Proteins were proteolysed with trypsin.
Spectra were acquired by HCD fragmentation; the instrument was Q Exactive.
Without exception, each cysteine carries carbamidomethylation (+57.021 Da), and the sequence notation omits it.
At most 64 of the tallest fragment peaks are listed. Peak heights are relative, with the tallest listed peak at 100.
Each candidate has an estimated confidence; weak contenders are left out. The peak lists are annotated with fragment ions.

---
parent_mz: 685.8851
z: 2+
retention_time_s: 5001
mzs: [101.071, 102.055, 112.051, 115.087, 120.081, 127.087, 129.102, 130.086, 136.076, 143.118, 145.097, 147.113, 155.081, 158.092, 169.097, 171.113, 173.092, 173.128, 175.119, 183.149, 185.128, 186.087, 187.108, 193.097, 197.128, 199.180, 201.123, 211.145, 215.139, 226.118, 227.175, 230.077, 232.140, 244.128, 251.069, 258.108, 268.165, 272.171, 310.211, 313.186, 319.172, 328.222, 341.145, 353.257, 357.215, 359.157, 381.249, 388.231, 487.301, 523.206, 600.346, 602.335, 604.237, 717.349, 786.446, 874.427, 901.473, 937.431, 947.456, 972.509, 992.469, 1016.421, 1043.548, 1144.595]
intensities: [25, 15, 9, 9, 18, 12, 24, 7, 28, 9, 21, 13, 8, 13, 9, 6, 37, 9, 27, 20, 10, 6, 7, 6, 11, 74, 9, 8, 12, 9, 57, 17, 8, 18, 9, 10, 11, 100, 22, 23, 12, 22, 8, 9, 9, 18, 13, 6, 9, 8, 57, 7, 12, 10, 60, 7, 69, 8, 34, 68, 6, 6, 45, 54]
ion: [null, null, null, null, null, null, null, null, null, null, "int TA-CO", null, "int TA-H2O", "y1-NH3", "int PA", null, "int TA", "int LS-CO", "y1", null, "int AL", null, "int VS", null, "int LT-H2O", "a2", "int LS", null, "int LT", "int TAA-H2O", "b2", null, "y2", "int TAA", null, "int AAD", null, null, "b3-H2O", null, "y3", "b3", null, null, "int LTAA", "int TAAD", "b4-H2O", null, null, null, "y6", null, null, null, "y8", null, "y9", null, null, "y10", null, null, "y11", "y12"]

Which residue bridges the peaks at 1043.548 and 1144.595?
They sit 101.047 apart, and that matches threonine (T) (residue mass 101.048).

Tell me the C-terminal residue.
Arginine, i.e. R.

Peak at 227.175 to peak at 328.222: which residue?
The distance between the peaks is 101.047, which fits the residue mass of threonine (T), 101.048.

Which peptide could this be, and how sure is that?
LLTAADVSPALSGR
Reliability: 0.99

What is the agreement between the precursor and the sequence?
With a calculated m/z of 685.8855, the error comes to -0.6 ppm.

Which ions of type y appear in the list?
y1, y2, y3, y6, y8, y9, y10, y11 and y12.